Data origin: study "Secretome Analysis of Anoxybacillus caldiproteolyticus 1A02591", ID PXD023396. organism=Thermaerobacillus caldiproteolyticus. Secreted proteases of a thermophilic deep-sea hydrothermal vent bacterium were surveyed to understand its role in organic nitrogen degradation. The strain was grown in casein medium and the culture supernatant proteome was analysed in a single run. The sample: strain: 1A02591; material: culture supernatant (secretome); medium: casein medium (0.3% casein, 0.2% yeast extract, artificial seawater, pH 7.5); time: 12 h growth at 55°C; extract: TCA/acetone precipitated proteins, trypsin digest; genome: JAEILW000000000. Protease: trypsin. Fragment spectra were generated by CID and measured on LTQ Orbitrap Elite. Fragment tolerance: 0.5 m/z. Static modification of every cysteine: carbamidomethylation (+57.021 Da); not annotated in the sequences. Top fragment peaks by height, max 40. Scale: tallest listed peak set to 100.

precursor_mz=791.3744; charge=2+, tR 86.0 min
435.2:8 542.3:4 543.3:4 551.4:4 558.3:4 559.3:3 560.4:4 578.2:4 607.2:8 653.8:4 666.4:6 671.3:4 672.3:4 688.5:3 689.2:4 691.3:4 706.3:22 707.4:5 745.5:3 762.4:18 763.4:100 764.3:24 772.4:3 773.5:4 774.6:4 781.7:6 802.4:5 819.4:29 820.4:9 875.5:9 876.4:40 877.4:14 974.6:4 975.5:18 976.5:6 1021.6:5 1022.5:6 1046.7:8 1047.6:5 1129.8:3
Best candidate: FEMQAVLPN[Deamidated]GDFGR
Reliability: highly likely
Mods: deamidation on N9
Calculated monoisotopic mass: 1580.7293 Da
Precursor error: +3.1 ppm
Matched intensity: 72%
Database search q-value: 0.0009
Observed mass: 1580.734 Da
Fragment annotation: 666.4 y6, 763.4 y7, 876.4 y8, 975.5 y9, 1046.7 y10, 607.2 b5, 706.3 b6, 819.4 b7, 689.2 b6-NH3, 802.4 b7-NH3, 707.4 b6 13C, 764.3 y7 13C, 820.4 b7 13C, 877.4 y8 13C, 976.5 y9 13C, 1047.6 y10 13C